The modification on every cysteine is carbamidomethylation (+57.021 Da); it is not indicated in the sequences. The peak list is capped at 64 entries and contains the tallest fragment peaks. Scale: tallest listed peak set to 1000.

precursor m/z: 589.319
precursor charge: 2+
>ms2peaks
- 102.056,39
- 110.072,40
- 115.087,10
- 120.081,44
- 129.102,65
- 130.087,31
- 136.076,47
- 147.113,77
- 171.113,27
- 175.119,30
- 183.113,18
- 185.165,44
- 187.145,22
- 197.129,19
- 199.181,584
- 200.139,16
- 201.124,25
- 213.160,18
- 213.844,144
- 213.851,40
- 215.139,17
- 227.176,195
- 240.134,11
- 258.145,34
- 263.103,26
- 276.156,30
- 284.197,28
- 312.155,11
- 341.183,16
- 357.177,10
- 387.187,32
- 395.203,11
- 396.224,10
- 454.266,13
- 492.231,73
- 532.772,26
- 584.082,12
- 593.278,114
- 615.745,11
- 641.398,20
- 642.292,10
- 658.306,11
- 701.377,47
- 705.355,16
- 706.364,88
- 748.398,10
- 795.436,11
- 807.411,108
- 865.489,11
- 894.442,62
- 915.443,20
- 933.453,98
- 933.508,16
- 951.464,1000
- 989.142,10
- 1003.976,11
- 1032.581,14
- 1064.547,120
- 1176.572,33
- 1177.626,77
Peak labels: 147.113 [y(1) +K]; 276.156 [y(2) +E]; 492.231 [y(4) +SE]; 593.278 [y(5) +T]; 706.364 [y(6) +L]; 807.411 [y(7) +T]; 894.442 [y(8) +S]; 951.464 [y(9) +G]; 1064.547 [y(10) +L]; 227.176 [b(2) +LL]; 284.197 [b(3) +G]; 129.102 [y(1)-H2O]; 130.087 [y(1)-NH3]; 258.145 [y(2)-H2O]; 387.187 [y(3)-H2O]; 395.203 [y(7)-H2O 2+]; 933.453 [y(9)-H2O]; 454.266 [b(5)-H2O]; 199.181 [a(2)]; 1177.626 [precursor]; 171.113 [internal LG]; 187.145 [internal TL-CO]; 197.129 [internal TL-H2O]; 215.139 [internal TL]; 102.056 [E immonium]
Proposed sequence: LLGSTLTSEEK
Posterior probability: 99%
PTMs: none; Elemental formula: C50H88N12O20; Backbone bonds with an ion: 9 of 10; From protein: Actin-related protein 5 (ACTR5, Q9H9F9); Location: 284-294; Organism: Homo sapiens

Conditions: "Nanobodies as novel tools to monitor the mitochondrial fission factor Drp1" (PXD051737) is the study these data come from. The sample was sourced from Homo sapiens. Sample details: strain: HEK293; material: cell lysate pull-down (bound fraction); extract: nanotrap immunoprecipitation. Cleavage enzyme: trypsin. Measured on Q Exactive HF. Processing: isotope clusters collapsed and converted to charge 1; other peaks left as measured.